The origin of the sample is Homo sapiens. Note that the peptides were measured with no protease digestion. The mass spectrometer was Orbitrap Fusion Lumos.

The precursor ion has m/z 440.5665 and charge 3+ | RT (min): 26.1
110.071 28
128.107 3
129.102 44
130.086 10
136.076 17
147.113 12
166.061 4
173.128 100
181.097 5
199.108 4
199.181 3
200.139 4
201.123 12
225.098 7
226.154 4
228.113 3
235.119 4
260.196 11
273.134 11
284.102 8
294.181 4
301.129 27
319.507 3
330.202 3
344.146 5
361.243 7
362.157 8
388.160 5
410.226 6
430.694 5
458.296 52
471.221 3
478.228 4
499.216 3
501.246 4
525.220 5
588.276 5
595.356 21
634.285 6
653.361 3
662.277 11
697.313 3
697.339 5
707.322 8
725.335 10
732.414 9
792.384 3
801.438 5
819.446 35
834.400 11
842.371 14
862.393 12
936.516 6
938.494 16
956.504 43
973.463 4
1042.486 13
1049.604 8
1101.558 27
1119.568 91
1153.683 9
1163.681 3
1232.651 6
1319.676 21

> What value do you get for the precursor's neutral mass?
1318.678 Da; that is (m/z − 1.00728) times 3.

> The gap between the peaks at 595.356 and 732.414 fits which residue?
Between the peaks lies a gap of 137.058, matching histidine (H), for which the residue mass is 137.059.

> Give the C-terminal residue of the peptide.
K (lysine).

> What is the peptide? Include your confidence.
{"SIYHSHHPTLK": "99%"}

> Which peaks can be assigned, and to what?
immonium H (110.071), y1-H2O (129.102), y1-NH3 (130.086), immonium Y (136.076), y1 (147.113), a2 (173.128), internal-PT-H2O (181.097), internal-PT (199.108), b2 (201.123), internal-HS (225.098), internal-HP (235.119), y2 (260.196), internal-YH-CO (273.134), internal-YH (301.129), y8^3 (319.507), internal-HSH-H2O (344.146), y3 (361.243), internal-HSH (362.157), internal-YHS (388.160), y7^2 (410.226), y4 (458.296), b8-H2O^2 (471.221), internal-HSHH (499.216), b4 (501.246), internal-YHSH (525.220), b5 (588.276), y5 (595.356), a6 (697.339), b6-H2O (707.322), b6 (725.335), y6 (732.414), y7-H2O (801.438), y7 (819.446), a7 (834.400), b7 (862.393), y8-H2O (938.494), y8 (956.504), b9-H2O (1042.486), y9-H2O (1101.558), y9 (1119.568), y10 (1232.651), prec (1319.676)